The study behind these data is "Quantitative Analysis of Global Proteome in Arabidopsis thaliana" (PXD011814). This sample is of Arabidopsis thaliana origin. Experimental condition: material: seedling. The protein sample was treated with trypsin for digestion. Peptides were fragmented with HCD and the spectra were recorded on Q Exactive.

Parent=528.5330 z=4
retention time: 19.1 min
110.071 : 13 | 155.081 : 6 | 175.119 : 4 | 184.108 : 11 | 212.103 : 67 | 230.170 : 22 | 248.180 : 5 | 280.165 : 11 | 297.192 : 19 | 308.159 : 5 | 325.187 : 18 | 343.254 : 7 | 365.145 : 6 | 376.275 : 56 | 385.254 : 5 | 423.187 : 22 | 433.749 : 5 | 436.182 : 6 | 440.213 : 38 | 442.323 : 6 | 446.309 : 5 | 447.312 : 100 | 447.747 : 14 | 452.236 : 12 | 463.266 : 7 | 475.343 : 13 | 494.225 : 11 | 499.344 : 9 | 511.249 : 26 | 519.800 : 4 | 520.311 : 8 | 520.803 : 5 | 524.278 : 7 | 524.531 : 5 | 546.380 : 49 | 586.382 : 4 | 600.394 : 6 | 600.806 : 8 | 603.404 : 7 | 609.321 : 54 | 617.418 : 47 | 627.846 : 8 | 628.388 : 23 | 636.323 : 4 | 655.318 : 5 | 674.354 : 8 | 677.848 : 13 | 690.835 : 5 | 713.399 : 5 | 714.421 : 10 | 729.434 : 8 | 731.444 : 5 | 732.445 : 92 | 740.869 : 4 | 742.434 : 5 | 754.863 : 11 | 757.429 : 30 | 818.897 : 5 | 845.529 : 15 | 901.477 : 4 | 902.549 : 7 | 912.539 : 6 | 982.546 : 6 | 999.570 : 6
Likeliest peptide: [TMT6plex]-IVGEEHYETAQQVK[TMT6plex] + a sodium ion in place of a proton (+21.982 Da) (site open) - fairly confident
Source protein: ATP synthase subunit beta, chloroplastic (atpB, P19366)
Residues: 379-392
Protein's organism: Arabidopsis thaliana
Precursor neutral mass: 2110.103 Da
Explained peaks:
y1	376.275
y2	475.343
y3	603.404
y8++	609.321
y9++	677.848
y9+++	452.236
b1	343.254
b2	442.323
b3	499.344
b4	628.388
b5	757.429
b6++	447.747
b9++	655.318
b10++	690.835
b11++	754.863
b12++	818.897
y8-NH3++	600.806
a4	600.394
a5	729.434
parent-NH3++++	524.278
imm(H)	110.071
intact tag	230.170
parent-NH3++++ 13C	524.531